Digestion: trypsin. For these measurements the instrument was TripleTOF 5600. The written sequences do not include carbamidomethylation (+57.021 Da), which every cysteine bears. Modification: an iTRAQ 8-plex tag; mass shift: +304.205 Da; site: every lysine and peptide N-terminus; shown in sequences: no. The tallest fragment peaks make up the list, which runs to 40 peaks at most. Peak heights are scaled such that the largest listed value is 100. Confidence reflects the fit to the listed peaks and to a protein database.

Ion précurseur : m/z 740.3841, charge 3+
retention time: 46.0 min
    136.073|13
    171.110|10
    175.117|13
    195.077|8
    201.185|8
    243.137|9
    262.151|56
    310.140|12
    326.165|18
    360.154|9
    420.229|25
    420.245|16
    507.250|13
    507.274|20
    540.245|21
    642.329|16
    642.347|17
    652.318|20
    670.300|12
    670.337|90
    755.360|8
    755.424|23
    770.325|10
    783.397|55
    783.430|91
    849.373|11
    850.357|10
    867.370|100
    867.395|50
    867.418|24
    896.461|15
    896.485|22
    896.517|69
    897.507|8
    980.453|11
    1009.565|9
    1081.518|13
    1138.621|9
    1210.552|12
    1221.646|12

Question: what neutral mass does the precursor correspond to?
The value is 2218.130 Da, the product of (m/z − 1.00728) and 3.

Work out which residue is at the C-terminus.
Arginine, symbol R.

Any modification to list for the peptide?
No, none.

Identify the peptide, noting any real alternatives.
DSYLILETLPTEYDSR (almost certain, 99%)

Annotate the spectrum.
175.117 [y_1 +R], 262.151 [y_2 +S], 540.245 [y_4 +YD], 770.325 [y_6 +TE], 867.395 [y_7 +P], 980.453 [y_8 +L], 1081.518 [y_9 +T], 1210.552 [y_10 +E], 420.245 [b_1 +D], 507.274 [b_2 +S], 670.337 [b_3 +Y], 783.430 [b_4 +L], 896.517 [b_5 +I], 1138.621 [b_7 +LE], 360.154 [y_3-NH3], 849.373 [y_7-H2O], 850.357 [y_7-NH3], 652.318 [b_3-H2O], 1221.646 [b_8-H2O], 642.347 [a_3], 755.424 [a_4], 243.137 [internal LE], 136.073 [imm(Y)]